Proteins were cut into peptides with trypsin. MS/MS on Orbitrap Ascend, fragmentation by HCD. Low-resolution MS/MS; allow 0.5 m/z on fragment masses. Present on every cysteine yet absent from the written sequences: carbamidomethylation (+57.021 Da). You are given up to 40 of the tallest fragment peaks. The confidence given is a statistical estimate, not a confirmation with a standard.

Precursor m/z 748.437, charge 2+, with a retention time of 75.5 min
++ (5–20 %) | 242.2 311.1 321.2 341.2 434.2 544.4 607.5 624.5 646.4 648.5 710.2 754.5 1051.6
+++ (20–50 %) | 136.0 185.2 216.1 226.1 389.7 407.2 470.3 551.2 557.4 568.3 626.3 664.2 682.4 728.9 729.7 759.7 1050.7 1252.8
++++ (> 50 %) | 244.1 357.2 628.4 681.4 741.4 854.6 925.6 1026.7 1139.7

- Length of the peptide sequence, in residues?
  14 residues.

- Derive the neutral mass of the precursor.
  Applying (m/z − 1.00728) × 2 yields 1494.859 Da.

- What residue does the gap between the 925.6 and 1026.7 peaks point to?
  Spacing 101.1 -> threonine (T), residue mass 101.0.

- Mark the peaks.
  185.2 [y1 +R(+10.01)], 557.4 [y5], 628.4 [y6 +A], 741.4 [y7 +L], 854.6 [y8 +I], 925.6 [y9 +A], 1026.7 [y10 +T], 1139.7 [y11 +L], 1252.8 [y12 +I], 244.1 [b2 +NE], 226.1 [b2-H2O], 624.5 [b6-H2O], 216.1 [a2], 357.2 [b3 or y3], 470.3 [b4 or y4]

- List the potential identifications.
  NEILTAILASLTAR(+10.01)
Probability correct: 99%
Next best: none

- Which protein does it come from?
  Alpha-ketoglutarate-dependent dioxygenase FTO (FTO, Q9C0B1), residues 432 to 445.

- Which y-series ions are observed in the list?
  y1, y5, y6, y7, y8, y9, y10, y11 and y12.

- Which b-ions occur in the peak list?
  b2.

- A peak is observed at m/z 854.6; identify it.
  Assignment for m/z 854.6: y8, i.e. the last 8 residues (ILASLTAR), charge 1+.